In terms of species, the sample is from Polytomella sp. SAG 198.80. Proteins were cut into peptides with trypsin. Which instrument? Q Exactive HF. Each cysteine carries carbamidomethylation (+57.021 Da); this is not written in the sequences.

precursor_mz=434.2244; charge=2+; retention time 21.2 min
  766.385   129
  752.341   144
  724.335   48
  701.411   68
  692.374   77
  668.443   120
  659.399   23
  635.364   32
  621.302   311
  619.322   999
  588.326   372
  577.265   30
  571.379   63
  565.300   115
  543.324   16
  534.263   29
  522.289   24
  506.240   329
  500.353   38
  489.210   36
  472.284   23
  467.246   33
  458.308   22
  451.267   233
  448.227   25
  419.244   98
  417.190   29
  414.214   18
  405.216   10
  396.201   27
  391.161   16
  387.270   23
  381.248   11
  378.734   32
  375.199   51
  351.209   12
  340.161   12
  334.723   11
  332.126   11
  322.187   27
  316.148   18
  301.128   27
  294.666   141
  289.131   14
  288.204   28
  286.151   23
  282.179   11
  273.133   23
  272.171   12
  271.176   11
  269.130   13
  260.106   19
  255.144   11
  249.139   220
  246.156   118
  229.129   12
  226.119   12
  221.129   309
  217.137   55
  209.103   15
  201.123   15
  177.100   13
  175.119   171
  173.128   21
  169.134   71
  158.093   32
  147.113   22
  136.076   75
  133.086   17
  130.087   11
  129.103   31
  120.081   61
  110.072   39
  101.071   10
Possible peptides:
- TFLMEAR, probability 99%
Formula: C38H62N10O11S; Theoretical neutral mass: 866.4320 Da; Precursor mass error: +2.6 ppm; Cleavages seen: 6 of 6; Protein match: Clathrin heavy chain (PPAR00522_LOCUS12783, A0A7S0V4E8); Protein positions: 767-773; Residues whose order the peaks leave open: none
Interpreted peaks: 175.119 -> y1 | 246.156 -> y2 | 375.199 -> y3 | 506.240 -> y4 | 619.322 -> y5 | 766.385 -> y6 | 158.093 -> y1-NH3 | 229.129 -> y2-NH3 | 489.210 -> y4-NH3 | 221.129 -> a2 | 332.126 -> internal-MEA | 120.081 -> imm. F